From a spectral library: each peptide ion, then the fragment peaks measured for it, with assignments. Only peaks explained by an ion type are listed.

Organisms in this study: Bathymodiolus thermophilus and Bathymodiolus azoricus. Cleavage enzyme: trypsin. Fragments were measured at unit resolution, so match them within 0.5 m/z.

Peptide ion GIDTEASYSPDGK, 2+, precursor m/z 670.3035
204.20,4% "y2";
387.39,3% "b4";
398.36,6% "y4-H2O";
416.34,40% "y4";
417.37,5% "y4 isotope";
498.29,11% "b5-H2O";
499.34,3% "b5-H2O isotope";
503.28,53% "y5";
504.33,11% "y5 isotope";
516.26,15% "b5";
569.36,7% "b6-H2O";
576.43,9% "y11-H2O++";
585.40,7% "y11++";
587.27,19% "b6";
588.41,4% "b6 isotope";
648.39,7% "y6-H2O";
656.33,7% "b7-H2O";
657.34,4% "b7-H2O isotope";
661.51,100% "p-H2O++";
753.43,34% "y7";
754.39,16% "y7 isotope";
806.47,4% "y8-H2O";
819.46,23% "b8-H2O";
820.47,5% "b8-H2O isotope";
824.46,50% "y8";
825.48,18% "y8 isotope";
837.41,24% "b8";
838.45,7% "b8 isotope";
906.44,17% "b9-H2O";
907.52,5% "b9-H2O isotope";
924.46,25% "b9";
925.42,9% "b9 isotope";
953.53,21% "y9";
954.62,4% "y9 isotope";
1054.53,7% "y10";
1169.58,14% "y11";
1170.67,12% "y11 isotope"
Reliability: very strong

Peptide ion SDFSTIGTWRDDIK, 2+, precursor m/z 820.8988
260.33,19% "y2";
520.18,6% "b5-H2O";
633.38,7% "b6-H2O";
646.58,14% "y5 or y11++";
720.08,100% "y12++";
777.47,5% "y13++";
812.04,40% "p-H2O++";
832.41,11% "y6";
833.42,5% "y6 isotope";
933.60,13% "y7";
972.60,11% "y8-H2O";
990.56,42% "y8";
991.47,25% "y8 isotope";
1085.64,5% "y9-H2O";
1103.54,19% "y9";
1104.57,8% "y9 isotope";
1204.66,8% "y10";
1266.46,10% "b11";
1267.60,9% "b11 isotope";
1363.65,8% "b12-H2O";
1381.64,78% "b12";
1382.53,61% "b12 isotope";
1494.63,12% "b13";
1495.71,11% "b13 isotope"
Reliability: very strong

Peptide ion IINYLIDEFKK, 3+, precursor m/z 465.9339
199.17,9% "a2";
227.26,6% "b2";
341.33,1% "b3";
390.52,2% "y6++";
447.13,3% "y7++";
504.38,1% "b4";
528.50,4% "y8++";
585.57,100% "y9++";
642.11,26% "y10++";
666.40,2% "y5";
779.54,2% "y6"
Reliability: very strong

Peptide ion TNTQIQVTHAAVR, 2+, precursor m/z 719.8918
345.44,12% "y3";
416.33,12% "y4";
427.38,8% "b4-H2O";
445.28,9% "b4";
558.40,12% "b5";
603.51,33% "y11-H2O++";
612.29,56% "y11++";
654.39,99% "y6";
655.39,19% "y6 isotope";
669.53,15% "y12++ or b6-NH3";
711.22,100% "p-H2O++";
753.55,43% "y7";
767.44,7% "b7-H2O";
768.45,14% "b7-NH3";
869.47,9% "b8-NH3";
881.56,85% "y8";
882.45,27% "y8 isotope";
1094.65,17% "b10";
1122.75,11% "y10";
1123.77,8% "y10 isotope";
1223.70,7% "y11"
Reliability: very strong